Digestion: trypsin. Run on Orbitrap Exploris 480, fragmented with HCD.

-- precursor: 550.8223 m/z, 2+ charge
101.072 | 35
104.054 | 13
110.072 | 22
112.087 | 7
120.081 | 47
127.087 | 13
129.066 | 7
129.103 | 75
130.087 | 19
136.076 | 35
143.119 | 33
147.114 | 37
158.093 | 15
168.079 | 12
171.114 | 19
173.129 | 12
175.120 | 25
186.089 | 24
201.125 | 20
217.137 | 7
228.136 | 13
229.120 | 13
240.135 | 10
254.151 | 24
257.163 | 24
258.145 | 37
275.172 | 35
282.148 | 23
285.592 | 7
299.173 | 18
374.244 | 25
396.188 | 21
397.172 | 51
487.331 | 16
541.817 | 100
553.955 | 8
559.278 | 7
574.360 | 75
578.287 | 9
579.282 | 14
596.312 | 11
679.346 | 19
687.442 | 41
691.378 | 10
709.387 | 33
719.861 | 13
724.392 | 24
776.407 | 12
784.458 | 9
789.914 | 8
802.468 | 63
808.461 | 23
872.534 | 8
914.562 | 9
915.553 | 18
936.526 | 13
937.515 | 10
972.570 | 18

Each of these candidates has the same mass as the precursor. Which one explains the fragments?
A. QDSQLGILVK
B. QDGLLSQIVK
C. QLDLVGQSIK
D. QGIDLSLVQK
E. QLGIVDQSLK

Candidate D: QGIDLSLVQK. b and y ions that find a matching peak: 2 for A, 5 for B, 2 for C, 11 for D and 4 for E.

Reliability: 99%
Peak identities: a1 = 101.072 | y1-H2O = 129.103 | y1-NH3 = 130.087 | GI-CO internal = 143.119 | y1 = 147.114 | a2 = 158.093 | b2-H2O = 168.079 | GI internal = 171.114 | LS-CO internal = 173.129 | b2 = 186.089 | LS internal = 201.125 | VQ internal = 228.136 | ID internal = 229.120 | y2-H2O = 257.163 | y2-NH3 = 258.145 | y2 = 275.172 | b3-NH3 = 282.148 | b3 = 299.173 | y3 = 374.244 | b4-H2O = 396.188 | b4-NH3 = 397.172 | y4 = 487.331 | precursor-H2O++ = 541.817 | y5 = 574.360 | b6-H2O = 596.312 | y6 = 687.442 | b7-H2O = 709.387 | y7-H2O = 784.458 | y7 = 802.468 | b8-H2O = 808.461 | y8 = 915.553 | b9-H2O = 936.526 | b9-NH3 = 937.515 | y9 = 972.570